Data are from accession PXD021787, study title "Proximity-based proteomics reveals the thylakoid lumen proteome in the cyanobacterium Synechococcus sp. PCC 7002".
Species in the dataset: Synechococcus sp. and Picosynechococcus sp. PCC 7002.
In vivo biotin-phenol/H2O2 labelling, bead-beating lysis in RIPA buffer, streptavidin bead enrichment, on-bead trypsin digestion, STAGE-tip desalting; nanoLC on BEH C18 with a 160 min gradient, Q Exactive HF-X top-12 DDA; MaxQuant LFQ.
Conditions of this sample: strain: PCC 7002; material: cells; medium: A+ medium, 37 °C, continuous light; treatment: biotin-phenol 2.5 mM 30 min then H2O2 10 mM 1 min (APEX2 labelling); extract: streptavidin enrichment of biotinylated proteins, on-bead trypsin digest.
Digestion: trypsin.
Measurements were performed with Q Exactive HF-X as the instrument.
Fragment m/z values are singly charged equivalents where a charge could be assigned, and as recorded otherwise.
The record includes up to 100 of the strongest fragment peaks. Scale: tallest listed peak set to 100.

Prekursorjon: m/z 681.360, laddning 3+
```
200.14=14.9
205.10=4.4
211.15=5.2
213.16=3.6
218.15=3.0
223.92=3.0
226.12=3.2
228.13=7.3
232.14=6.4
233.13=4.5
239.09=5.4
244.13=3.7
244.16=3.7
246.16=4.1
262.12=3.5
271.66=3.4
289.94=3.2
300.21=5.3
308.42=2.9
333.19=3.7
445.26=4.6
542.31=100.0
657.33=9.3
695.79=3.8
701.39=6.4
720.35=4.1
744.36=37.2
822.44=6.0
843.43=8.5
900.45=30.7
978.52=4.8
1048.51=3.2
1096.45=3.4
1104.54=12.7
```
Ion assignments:
m/z 200.14: a2
m/z 205.10: GF internal
m/z 211.15: PI internal
m/z 228.13: b2
m/z 246.16: y2
m/z 262.12: GFG internal
m/z 271.66: y5++
m/z 445.26: y4
m/z 542.31: y5
m/z 657.33: y6
m/z 744.36: y7
m/z 822.44: b8-NH3
m/z 843.43: y8
m/z 900.45: y9
m/z 978.52: b10-NH3
m/z 1104.54: y11
Peptide: QVTDKPIGVGFGVSDPAQAR
ID confidence: 0.90
Modifications: none; Formula: C89H144N26O29; Theoretical neutral mass: 2041.0593 Da; Cleavages seen: 9 of 19; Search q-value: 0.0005; Precursor neutral mass: 2041.058 Da; Stretches of unproven order: Q1-V2, T3-V9, G10-F11, A17-Q18, A19-R20